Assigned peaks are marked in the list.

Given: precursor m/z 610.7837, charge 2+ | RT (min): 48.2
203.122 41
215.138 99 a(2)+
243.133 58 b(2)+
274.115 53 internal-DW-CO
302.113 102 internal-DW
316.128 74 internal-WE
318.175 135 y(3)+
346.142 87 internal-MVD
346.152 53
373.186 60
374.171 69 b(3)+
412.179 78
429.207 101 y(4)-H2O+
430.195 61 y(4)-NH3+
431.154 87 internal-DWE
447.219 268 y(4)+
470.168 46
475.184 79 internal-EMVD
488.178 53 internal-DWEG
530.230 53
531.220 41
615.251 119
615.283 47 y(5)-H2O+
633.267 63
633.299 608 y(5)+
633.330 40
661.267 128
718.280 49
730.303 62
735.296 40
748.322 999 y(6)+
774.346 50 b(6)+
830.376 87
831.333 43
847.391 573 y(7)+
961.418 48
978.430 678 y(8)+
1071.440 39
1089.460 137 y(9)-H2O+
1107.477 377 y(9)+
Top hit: IEMVDWEGNK (0.99)
PTMs: none; Molecular formula: C53H81N13O18S; Calculated mass: 1219.5543 Da; Precursor mass error: -1.2 ppm; Backbone bonds with an ion: 7 of 9; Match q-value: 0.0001; Observed mass: 1219.553 Da

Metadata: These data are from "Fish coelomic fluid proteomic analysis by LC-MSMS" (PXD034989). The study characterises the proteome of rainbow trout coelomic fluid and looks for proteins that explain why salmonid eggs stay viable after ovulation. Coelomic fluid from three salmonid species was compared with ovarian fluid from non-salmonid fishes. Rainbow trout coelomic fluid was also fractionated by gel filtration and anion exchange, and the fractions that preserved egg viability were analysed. Enzymatic digestion was performed using trypsin. Measured on timsTOF Pro.